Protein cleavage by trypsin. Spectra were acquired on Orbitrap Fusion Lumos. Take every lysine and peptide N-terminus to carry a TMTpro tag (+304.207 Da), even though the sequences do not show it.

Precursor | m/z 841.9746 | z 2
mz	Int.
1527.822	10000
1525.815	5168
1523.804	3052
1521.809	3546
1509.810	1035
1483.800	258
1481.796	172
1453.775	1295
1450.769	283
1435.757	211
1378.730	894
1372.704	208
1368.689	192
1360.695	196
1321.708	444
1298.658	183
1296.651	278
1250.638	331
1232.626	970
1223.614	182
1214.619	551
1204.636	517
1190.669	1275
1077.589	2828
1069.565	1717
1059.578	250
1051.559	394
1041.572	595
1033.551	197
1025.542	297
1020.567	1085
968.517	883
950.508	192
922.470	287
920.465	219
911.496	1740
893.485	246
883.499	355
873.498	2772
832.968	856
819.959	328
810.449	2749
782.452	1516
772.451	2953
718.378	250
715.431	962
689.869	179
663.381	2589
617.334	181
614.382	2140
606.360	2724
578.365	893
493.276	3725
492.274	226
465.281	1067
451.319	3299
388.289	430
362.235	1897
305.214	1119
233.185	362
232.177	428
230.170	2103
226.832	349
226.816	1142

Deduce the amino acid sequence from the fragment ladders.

The precursor ion (m/z 841.9746, charge 2+) has a neutral mass of 1681.935 Da.

y series, C-terminal residue first, counted from water plus a proton (19.018):
y1 451.319: +432.301 = K(+304.21)
y2 614.382: +163.063 = Y
y3 715.431: +101.049 = T
y4 772.451: +57.020 = G
y5 873.498: +101.047 = T
y6 1020.567: +147.069 = F
y7 1077.589: +57.022 = G
y8 1190.669: +113.080 = L/I
y9 1321.708: +131.039 = M
The last y ion falls 361.23 short of MH+, which corresponds to G with the terminal +304.21

Take a proton (1.007) as the start and read the b series from the N-terminus:
b1 362.235: +361.228 = G with the terminal +304.21
b2 493.276: +131.041 = M
b3 606.360: +113.084 = L/I
b4 663.381: +57.021 = G
b5 810.449: +147.068 = F
b6 911.496: +101.047 = T
b7 968.517: +57.021 = G
b8 1069.565: +101.048 = T
b9 1232.626: +163.061 = Y
Step from the last b ion to MH+ less water: 432.31 = K(+304.21)

The spectrum matches GMLGFTGTYK, whose calculated mass is 1681.936 Da. The mass differences alone cannot distinguish L from I.

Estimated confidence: confident, 99%
Interpreted peaks: 305.21 cleaved tag, 362.24 b1, 451.32 y1, 465.28 a2, 493.28 b2, 578.37 a3, 606.36 b3, 614.38 y2, 663.38 b4, 715.43 y3, 772.45 y4, 782.45 a5, 810.45 b5, 832.97 precursor-H2O²⁺, 873.50 y5, 883.50 a6, 893.49 b6-H2O, 911.50 b6, 950.51 b7-H2O, 968.52 b7, 1020.57 y6, 1041.57 a8, 1051.56 b8-H2O, 1059.58 y7-H2O, 1069.57 b8, 1077.59 y7, 1190.67 y8, 1204.64 a9, 1214.62 b9-H2O, 1232.63 b9, 1321.71 y9